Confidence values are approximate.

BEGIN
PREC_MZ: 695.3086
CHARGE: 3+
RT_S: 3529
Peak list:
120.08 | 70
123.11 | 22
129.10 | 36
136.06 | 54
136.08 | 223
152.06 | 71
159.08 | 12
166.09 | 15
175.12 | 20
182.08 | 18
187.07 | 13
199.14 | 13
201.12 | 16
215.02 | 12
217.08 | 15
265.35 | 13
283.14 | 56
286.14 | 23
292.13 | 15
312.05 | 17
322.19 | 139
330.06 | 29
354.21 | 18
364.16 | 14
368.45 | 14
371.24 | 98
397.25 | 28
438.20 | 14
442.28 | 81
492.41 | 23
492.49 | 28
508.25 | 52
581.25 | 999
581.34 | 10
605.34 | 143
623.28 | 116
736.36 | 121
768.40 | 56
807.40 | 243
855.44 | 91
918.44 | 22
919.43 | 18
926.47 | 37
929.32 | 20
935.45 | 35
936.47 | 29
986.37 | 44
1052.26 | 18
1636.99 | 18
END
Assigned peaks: [(175.12, "y1 +R"), (322.19, "y2 +F"), (508.25, "y4 +AD"), (623.28, "y5 +D"), (736.36, "y6 +L"), (807.40, "y7 +A"), (935.45, "y8 +Q"), (986.37, "b8"), (918.44, "y8-NH3"), (283.14, "a2"), (120.08, "imm(F)"), (136.08, "imm(Y)")]
Interpretation: FYDTSEENYQALDADFR - 99%
Calculated mass: 2082.8807 Da
Intensity explained: 35%
Protein: Cell division cycle 5-like protein (CDC5L, Q99459)
Location: 224-240
Protein's organism: Homo sapiens
Measured neutral mass: 2082.904 Da

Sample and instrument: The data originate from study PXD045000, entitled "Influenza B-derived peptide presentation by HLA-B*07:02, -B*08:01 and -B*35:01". The specimen is from Homo sapiens. The sample: strain: C1R.B*35:01; material: B-lymphoblastoid cells; genotype: transfected with HLA-B*35:01; treatment: uninfected; extract: HLA class I peptides immunopurified with W6/32 antibody; fraction: pool 3. Peptides analyzed as is, no protease digest. Instrument used: Q Exactive.